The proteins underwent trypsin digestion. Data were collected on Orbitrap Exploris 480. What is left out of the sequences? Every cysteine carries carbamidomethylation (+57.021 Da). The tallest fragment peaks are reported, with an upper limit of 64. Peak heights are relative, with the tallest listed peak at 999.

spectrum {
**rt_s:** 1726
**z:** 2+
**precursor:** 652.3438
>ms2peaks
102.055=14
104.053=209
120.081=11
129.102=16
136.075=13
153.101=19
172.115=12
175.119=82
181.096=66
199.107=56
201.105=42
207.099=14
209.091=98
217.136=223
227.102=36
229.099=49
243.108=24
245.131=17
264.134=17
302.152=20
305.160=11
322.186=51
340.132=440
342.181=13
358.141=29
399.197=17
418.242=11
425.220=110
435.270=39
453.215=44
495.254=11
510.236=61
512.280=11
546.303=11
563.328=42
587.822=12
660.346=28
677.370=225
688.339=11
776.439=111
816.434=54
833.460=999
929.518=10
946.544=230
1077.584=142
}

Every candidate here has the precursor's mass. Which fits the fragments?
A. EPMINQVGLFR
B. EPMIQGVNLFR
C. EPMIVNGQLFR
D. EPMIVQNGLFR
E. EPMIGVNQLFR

E fits best.

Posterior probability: 99%
Fragment matches:
mz,ion
175.119,y1
322.186,y2
435.270,y3
563.328,y4
677.370,y5
776.439,y6
833.460,y7
946.544,y8
1077.584,y9
587.822,y10++
227.102,b2
358.141,b3
305.160,y2-NH3
418.242,y3-NH3
546.303,y4-NH3
660.346,y5-NH3
816.434,y7-NH3
929.518,y8-NH3
209.091,b2-H2O
340.132,b3-H2O
453.215,b4-H2O
510.236,b5-H2O
102.055,a1
199.107,a2
201.105,int. PM-CO
217.136,int. MI-CO
229.099,int. PM
243.108,int. NQ
245.131,int. MI
302.152,int. MIG
342.181,int. PMI
399.197,int. GVNQ
104.053,imm. M
120.081,imm. F